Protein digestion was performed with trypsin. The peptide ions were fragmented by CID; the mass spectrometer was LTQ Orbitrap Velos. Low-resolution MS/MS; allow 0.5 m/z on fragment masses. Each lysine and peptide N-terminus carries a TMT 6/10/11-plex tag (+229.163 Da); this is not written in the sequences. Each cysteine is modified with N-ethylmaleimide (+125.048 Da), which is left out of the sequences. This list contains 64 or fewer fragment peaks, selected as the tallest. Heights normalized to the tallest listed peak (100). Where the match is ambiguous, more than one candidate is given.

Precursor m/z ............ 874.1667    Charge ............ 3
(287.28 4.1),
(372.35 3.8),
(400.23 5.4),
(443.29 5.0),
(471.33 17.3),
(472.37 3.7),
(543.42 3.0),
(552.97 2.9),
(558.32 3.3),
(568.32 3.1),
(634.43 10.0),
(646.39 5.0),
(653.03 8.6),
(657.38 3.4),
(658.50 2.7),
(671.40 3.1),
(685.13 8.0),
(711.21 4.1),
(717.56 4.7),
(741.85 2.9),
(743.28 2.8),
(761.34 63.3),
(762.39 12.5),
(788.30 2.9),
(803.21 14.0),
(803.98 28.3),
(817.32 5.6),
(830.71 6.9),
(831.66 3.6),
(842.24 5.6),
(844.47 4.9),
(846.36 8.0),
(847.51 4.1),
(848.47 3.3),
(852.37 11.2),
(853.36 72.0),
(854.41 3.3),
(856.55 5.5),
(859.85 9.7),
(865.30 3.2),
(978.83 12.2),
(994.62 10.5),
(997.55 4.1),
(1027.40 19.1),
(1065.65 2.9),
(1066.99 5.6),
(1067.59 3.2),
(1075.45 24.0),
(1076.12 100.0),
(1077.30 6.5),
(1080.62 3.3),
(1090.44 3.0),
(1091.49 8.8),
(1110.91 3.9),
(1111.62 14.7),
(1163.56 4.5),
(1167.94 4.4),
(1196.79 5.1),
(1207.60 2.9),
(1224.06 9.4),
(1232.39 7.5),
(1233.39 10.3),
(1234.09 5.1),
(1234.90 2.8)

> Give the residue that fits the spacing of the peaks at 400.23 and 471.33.
Gap 71.10: alanine (A), residue mass 71.04.

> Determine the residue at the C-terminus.
Arginine, R.

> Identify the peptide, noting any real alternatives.
GLAPPPPTSATPSLLSNRPPPPAR (confidence 0.99)

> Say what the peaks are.
287.28 b1, 372.35 a2, 400.23 b2, 443.29 a3, 471.33 b3, 472.37 b3 13C, 568.32 b4, 634.43 y6, 653.03 y12++ or y19+++, 685.13 y20+++, 978.83 y19++, 1027.40 y20++, 1075.45 y21++, 1091.49 b20++, 1167.94 y23++, 1224.06 b23++

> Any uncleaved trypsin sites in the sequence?
Zero.

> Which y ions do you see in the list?
y6, y19, y20, y21 and y23.